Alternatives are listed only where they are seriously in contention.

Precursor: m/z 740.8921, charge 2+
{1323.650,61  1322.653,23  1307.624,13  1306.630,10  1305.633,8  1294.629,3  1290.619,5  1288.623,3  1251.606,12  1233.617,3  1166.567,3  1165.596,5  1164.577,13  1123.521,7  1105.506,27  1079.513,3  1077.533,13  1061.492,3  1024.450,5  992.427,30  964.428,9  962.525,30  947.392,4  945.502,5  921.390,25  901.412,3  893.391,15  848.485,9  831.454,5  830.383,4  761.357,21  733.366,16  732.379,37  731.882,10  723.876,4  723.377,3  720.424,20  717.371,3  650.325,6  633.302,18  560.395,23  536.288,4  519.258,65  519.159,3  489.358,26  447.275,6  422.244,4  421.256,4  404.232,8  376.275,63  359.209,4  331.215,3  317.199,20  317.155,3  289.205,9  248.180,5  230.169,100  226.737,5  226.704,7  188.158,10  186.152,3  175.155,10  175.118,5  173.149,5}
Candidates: {"[TMT6plex]-SSDNQC[Carbamidomethyl]AIK[TMT6plex]": "very strong, 99%"}
Theoretical neutral mass: 1479.7757 Da
Error: -4.1 ppm
Intensity explained: 69%
Backbone bonds with an ion: 8 of 8
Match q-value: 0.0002
Neutral mass: 1479.770 Da
Stretches of unproven order: none
Peak labels:
376.28 → y1
489.36 → y2
560.40 → y3
720.42 → y4
848.49 → y5
962.53 → y6
1164.58 → y8
317.20 → b1
404.23 → b2
519.26 → b3
633.30 → b4
761.36 → b5
921.39 → b6
992.43 → b7
1105.51 → b8
831.45 → y5-NH3
945.50 → y6-NH3
289.21 → a1
733.37 → a5
893.39 → a6
964.43 → a7
731.88 → parent-H2O^2
732.38 → parent-NH3^2
230.17 → intact tag
1165.60 → y8+i

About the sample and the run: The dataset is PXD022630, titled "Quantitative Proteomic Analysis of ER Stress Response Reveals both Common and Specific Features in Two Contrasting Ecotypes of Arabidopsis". The analysed material came from Arabidopsis thaliana. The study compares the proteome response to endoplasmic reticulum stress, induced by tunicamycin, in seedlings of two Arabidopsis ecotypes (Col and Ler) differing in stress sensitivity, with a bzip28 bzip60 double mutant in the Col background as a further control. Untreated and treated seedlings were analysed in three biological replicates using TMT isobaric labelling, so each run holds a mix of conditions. Digestion enzyme: trypsin. Mass spectrometer Q Exactive, fragmentation HCD.